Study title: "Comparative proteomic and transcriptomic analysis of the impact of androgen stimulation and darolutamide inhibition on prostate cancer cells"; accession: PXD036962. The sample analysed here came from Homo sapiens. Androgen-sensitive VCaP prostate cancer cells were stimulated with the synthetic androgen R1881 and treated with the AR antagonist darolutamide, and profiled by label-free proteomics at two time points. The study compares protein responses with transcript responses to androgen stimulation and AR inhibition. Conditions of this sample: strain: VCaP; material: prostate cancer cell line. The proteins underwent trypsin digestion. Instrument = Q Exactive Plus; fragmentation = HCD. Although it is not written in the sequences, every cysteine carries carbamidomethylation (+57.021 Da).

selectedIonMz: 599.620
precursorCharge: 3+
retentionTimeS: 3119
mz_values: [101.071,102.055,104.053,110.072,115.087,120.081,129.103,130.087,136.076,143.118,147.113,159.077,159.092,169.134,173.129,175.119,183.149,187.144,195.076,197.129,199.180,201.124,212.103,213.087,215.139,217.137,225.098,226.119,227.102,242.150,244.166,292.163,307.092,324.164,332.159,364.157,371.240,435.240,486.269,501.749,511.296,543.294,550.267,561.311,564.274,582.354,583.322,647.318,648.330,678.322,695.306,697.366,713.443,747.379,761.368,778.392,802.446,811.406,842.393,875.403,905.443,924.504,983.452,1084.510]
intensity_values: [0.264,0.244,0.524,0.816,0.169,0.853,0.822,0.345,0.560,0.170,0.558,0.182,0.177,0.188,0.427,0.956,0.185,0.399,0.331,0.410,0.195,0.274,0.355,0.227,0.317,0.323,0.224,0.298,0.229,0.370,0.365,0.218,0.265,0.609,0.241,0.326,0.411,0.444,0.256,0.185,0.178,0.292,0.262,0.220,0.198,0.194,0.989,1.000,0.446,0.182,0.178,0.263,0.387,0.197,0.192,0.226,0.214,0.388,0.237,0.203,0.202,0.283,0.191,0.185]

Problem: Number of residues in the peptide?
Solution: Residues: 15.

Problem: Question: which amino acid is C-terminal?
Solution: Arginine (R).

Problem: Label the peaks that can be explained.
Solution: y1 at 175.12, y3 at 435.24, y4 at 550.27, y5 at 647.32, y5^2 at 324.16, y6 at 761.37, y7 at 875.40, b2 at 212.10, b6 at 678.32, y3-CH4SO at 371.24, y4-CH4SO at 486.27, y5-CH4SO at 583.32, y5-CH4SO^2 at 292.16, y6-CH4SO at 697.37, y7-CH4SO at 811.41, b2-NH3 at 195.08, imm E at 102.06, imm M at 104.05, imm H at 110.07

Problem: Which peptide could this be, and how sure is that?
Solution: {"NPEISHMLNNPDIM[Oxidation]R": "99%"}

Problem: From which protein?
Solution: Ubiquilin-1 (UBQLN1, Q9UMX0), residues 222 to 236.

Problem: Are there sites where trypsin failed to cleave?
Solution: No, none.